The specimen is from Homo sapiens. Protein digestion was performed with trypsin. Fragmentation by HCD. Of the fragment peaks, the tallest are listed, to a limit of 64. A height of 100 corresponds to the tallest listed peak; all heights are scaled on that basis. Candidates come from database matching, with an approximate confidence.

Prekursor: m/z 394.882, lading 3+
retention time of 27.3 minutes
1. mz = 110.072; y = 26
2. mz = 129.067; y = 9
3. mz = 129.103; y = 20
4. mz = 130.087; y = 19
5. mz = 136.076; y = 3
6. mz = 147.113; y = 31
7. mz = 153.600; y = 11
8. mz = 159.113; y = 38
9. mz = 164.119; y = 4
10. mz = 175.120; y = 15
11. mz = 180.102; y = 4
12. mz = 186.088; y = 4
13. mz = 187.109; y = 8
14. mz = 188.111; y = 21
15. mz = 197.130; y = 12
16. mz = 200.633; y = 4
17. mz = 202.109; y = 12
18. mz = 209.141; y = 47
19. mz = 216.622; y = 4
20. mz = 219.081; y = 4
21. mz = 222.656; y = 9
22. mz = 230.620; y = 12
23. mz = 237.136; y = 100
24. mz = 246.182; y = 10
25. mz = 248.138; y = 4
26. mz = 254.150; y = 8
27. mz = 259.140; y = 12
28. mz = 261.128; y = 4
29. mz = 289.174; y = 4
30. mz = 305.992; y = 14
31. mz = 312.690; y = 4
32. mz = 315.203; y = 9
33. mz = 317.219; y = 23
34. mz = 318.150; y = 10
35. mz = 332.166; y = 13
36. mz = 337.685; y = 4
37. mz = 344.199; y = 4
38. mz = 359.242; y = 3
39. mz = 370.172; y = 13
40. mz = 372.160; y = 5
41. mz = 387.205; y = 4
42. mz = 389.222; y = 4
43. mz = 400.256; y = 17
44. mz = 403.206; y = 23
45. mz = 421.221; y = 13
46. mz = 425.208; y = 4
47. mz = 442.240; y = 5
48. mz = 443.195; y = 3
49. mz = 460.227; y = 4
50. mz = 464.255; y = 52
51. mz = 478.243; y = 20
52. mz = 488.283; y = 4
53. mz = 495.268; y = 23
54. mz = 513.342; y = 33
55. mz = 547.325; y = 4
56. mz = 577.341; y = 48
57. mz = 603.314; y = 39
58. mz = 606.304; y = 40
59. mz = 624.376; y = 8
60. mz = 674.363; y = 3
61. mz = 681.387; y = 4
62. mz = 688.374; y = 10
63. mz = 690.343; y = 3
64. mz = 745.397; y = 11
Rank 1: HVPSGQIM(ox)AVK
ID confidence: high
Mods: oxidation on M8; Elemental formula: C51H87N15O15S; Monoisotopic mass: 1181.6227 Da; Protein match: Dual specificity mitogen-activated protein kinase kinase 6 (MAP2K6, P52564); Protein's organism: Homo sapiens
Annotated peaks:
immonium H	110.07
y1-H2O	129.10
y1-NH3	130.09
y1	147.11
y3 2+	159.11
internal-GQ	186.09
internal-VP	197.13
b4-H2O 2+	202.11
a2	209.14
internal-M(ox)A	219.08
b5-H2O 2+	230.62
b2	237.14
y2	246.18
internal-IM(ox)	261.13
y5 2+	289.17
y3	317.22
internal-M(ox)AV	318.15
internal-IM(ox)A	332.17
internal-PSGQ	370.17
y4-CH4SO	400.26
b4-H2O	403.21
b4	421.22
b5-H2O	460.23
y4	464.26
b5	478.24
y5-CH4SO	513.34
y5	577.34
b6	606.30
y6-NH3	688.37
y7-NH3	745.40